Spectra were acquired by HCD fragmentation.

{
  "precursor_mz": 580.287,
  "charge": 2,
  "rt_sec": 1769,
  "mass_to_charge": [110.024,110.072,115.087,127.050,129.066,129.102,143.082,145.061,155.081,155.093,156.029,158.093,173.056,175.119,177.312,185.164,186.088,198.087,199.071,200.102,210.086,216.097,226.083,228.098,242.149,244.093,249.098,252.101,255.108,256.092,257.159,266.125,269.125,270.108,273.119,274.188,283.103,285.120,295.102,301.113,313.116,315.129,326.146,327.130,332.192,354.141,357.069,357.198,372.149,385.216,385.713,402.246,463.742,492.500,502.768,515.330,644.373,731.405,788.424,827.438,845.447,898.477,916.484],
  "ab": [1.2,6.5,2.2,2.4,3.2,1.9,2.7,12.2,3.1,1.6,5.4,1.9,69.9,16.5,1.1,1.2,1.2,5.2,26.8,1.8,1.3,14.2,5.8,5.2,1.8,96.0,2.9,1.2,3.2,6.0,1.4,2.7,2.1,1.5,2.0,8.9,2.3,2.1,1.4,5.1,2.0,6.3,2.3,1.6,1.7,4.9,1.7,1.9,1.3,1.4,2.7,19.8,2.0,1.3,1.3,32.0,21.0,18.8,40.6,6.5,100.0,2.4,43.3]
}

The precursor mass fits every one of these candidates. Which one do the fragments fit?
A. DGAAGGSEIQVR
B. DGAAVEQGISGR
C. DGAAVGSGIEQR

A (DGAAGGSEIQVR). Ion types: b and y; matched: 13 for A, 6 for B and 6 for C.

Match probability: 99%
Peak labels: 115.087 is AA-CO internal, 129.066 is GA internal, 143.082 is AA internal, 145.061 is a2+, 158.093 is y1-NH3+, 173.056 is b2+, 175.119 is y1+, 186.088 is AGG internal, 200.102 is GAA internal, 216.097 is a3+, 226.083 is b3-H2O+, 242.149 is IQ internal, 244.093 is b3+, 257.159 is y2-NH3+, 273.119 is AGGS internal, 274.188 is y2+, 315.129 is b4+, 354.141 is b5-H2O+, 357.198 is y6-H2O++, 372.149 is b5+, 385.216 is y3-NH3+, 385.713 is y7-H2O++, 402.246 is y3+, 515.330 is y4+, 644.373 is y5+, 731.405 is y6+, 788.424 is y7+, 827.438 is y8-H2O+, 845.447 is y8+, 898.477 is y9-H2O+, 916.484 is y9+